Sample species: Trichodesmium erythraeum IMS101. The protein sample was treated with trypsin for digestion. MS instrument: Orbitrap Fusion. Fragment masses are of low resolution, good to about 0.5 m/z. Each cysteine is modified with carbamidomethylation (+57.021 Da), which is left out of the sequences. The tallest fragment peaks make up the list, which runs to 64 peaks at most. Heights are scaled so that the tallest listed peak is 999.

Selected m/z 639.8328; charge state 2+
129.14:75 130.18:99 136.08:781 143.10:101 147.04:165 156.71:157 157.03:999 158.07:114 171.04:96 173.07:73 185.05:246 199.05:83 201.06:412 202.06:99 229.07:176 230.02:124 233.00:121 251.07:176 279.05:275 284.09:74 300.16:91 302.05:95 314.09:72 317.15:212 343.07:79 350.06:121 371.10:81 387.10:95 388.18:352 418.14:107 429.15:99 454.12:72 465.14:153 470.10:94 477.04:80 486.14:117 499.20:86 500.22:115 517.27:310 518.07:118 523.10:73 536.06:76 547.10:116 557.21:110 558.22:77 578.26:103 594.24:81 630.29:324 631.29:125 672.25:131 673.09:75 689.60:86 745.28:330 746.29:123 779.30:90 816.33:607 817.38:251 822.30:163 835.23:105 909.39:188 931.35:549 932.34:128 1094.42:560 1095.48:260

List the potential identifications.
AIYDADIEAGIK
Reliability: very high
Competing matches: none close

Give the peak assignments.
129.14 (y1-H2O), 136.08 (Y immonium), 147.04 (y1), 157.03 (a2), 185.05 (b2), 300.16 (y3-NH3), 317.15 (y3), 388.18 (y4), 499.20 (y5-H2O), 500.22 (y5-NH3), 517.27 (y5), 630.29 (y6), 631.29 (y6 iso1), 745.28 (y7), 746.29 (y7 iso1), 816.33 (y8), 817.38 (y8 iso1), 931.35 (y9), 932.34 (y9 iso1), 1094.42 (y10), 1095.48 (y10 iso1)

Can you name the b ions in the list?
b2.

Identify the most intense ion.
The peak at m/z 157.03 is the ion a2, which here means the first 2 residues (AI), charge 1+, minus CO.

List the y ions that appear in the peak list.
y1, y3, y4, y5, y6, y7, y8, y9 and y10.

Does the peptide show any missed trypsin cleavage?
None.